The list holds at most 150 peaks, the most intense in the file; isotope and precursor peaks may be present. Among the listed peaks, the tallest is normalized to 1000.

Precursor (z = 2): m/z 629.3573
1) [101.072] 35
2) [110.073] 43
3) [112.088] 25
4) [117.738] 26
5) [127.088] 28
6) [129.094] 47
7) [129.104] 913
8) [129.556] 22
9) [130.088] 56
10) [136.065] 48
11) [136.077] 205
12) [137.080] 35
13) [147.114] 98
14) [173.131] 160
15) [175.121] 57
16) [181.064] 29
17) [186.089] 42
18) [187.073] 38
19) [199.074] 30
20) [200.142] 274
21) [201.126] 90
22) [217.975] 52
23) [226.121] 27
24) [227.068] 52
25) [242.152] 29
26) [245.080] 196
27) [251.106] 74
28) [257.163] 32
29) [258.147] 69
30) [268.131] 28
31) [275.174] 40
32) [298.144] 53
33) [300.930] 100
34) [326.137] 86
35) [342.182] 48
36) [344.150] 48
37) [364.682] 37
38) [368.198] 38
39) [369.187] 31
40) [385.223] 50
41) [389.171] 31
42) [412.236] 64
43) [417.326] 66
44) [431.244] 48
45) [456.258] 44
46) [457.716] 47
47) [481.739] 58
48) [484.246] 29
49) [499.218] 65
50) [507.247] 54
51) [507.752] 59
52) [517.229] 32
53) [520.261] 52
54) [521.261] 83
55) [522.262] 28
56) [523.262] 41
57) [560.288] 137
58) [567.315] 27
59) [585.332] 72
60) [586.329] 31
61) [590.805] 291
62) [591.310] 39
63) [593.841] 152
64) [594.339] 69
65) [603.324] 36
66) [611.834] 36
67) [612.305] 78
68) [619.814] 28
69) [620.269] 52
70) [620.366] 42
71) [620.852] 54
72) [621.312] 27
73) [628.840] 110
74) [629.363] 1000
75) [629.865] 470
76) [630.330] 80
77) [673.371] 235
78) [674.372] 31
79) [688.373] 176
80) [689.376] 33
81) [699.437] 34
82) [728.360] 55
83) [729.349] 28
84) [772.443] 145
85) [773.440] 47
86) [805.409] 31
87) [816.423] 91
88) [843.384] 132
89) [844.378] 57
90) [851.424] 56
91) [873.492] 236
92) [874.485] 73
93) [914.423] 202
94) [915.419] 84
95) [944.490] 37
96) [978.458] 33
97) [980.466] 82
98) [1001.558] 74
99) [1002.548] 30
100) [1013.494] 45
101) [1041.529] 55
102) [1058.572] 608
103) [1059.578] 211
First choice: AKGQTVIENAAR
Certainty: very high
Other contenders: n/a
Monoisotopic mass: 1256.6837 Da
Explained intensity: 27%
Bond coverage: 9 of 11
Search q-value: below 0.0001
Observed mass: 1256.700 Da
Order not shown by the fragments: N9-A11
Annotated peaks: 101.072 (Imm-Q) | 112.088 (Imm-R-17) | 175.121 (y1) | 200.142 (b2) | 257.163 (b3) | 368.198 (b4-17) | 385.223 (b4) | 431.244 (y4) | 560.288 (y5) | 585.332 (b6) | 593.841 (y11^2) | 594.339 (y11^2 13C) | 620.852 (precursor-17^2) | 673.371 (y6) | 674.372 (y6 13C) | 772.443 (y7) | 773.440 (y7 13C) | 873.492 (y8) | 1001.558 (y9) | 1041.529 (y10-17) | 1058.572 (y10) | 1059.578 (y10 13C)

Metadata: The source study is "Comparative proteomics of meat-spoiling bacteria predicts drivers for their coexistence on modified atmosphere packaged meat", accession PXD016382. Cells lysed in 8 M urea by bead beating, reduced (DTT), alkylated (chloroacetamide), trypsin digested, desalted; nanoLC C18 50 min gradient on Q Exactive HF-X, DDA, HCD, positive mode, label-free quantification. Experimental condition: material: bacterial cells; medium: meat simulation medium; time: exponential growth phase. The proteins underwent trypsin digestion. Fragment spectra were generated by HCD and measured on Q Exactive HF-X.